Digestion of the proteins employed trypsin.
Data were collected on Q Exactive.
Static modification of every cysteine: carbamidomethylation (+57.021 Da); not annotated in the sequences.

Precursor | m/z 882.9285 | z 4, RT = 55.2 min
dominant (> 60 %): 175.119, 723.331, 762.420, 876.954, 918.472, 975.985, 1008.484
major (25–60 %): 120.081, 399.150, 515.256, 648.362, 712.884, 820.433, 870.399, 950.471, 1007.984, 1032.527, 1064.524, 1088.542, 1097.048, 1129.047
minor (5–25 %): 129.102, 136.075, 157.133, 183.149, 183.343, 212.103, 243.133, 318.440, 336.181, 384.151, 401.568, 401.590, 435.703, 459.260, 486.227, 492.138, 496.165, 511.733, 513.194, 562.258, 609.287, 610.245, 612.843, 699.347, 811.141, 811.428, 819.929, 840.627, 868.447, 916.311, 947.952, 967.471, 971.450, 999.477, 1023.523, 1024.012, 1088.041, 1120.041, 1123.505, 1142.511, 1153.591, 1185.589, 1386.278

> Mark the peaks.
175.119 y1, 515.256 y4, 336.181 y5 2+, 612.843 y11 2+, 648.362 y12 2+, 712.884 y13 2+, 762.420 y14 2+, 819.929 y15 2+, 876.954 y16 2+, 950.471 y17 2+, 1007.984 y18 2+, 1064.524 y19 2+, 1129.047 y20 2+, 1185.589 y21 2+, 212.103 b2, 384.151 b4, 513.194 b5, 610.245 b6, 723.331 b7, 870.399 b8, 971.450 b9, 868.447 y16-NH3 2+, 918.472 y17-CH4SO 2+, 975.985 y18-CH4SO 2+, 999.477 y18-NH3 2+, 1032.527 y19-CH4SO 2+, 1097.048 y20-CH4SO 2+, 1120.041 y20-H2O 2+, 1153.591 y21-CH4SO 2+, 496.165 b5-NH3, 243.133 LE internal, 399.150 PGDE internal, 459.260 PIFT internal, 492.138 DM(+15.99)ND internal, 609.287 PGDEPI internal, 120.081 Imm-F, 1008.484 y18 2+ isotope

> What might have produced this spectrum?
NPGDEPIFTSTLELDM(+15.99)NDVEASLAGPKRPQDR, probability 0.95

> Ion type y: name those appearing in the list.
y1, y4, y5, y11, y12, y13, y14, y15, y16, y17, y18, y19, y20 and y21.

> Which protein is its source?
Aconitate hydratase A (acnA, P25516), residues 352 to 383.

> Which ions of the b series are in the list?
b2, b4, b5, b6, b7, b8 and b9.

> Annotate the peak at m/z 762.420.
mz=762.420; ion=y14 2+; description=the last 14 residues (VEASLAGPKRPQDR), charge 2+